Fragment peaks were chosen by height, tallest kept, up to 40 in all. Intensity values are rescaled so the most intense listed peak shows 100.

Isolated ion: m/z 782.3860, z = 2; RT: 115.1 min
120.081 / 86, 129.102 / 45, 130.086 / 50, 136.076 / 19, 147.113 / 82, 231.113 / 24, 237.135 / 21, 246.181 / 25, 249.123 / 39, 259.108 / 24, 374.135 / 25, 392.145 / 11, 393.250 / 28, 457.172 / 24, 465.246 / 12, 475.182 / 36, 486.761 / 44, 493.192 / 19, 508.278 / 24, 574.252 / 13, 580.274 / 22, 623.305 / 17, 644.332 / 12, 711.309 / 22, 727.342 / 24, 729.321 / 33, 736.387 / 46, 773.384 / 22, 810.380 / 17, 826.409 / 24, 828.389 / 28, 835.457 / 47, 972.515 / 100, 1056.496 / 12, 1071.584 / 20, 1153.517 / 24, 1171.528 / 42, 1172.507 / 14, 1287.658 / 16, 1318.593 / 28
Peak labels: 147.113 = y1, 246.181 = y2, 393.250 = y3, 508.278 = y4, 623.305 = y5, 736.387 = y6, 835.457 = y7, 972.515 = y8, 486.761 = y8(2+), 1071.584 = y9, 1287.658 = y11, 644.332 = y11(2+), 392.145 = b3, 493.192 = b4, 729.321 = b6, 828.389 = b7, 1056.496 = b9, 1171.528 = b10, 1318.593 = b11, 129.102 = y1-18, 130.086 = y1-17, 259.108 = b2-18, 374.135 = b3-18, 475.182 = b4-18, 574.252 = b5-18, 711.309 = b6-18, 810.380 = b7-18, 1153.517 = b10-18, 249.123 = a2, 773.384 = parent-18(2+), 237.135 = internal-VH, 465.246 = internal-HVLD, 120.081 = F immonium
Suggested sequence: EFDTVHVLDDFVK
Probability: 99%
Next best: n/a
PTMs: none
Molecular formula: C72H106N16O23
Intensity explained: 88%
Bond coverage: 11 of 12
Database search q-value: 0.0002
Protein match: F-box DNA helicase 1 (FBH1, Q8NFZ0)
Organism: Homo sapiens
Measured neutral mass: 1562.757 Da

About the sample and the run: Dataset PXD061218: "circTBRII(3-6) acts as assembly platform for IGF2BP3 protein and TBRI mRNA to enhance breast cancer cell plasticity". Sample species: Homo sapiens. Recorded for this sample: strain: MDA-MB-231; material: cell lysate; extract: RNA pull-down with biotinylated antisense probe, on-bead tryptic digest. For digestion, trypsin was used. MS/MS on Orbitrap Exploris 480, fragmentation by HCD.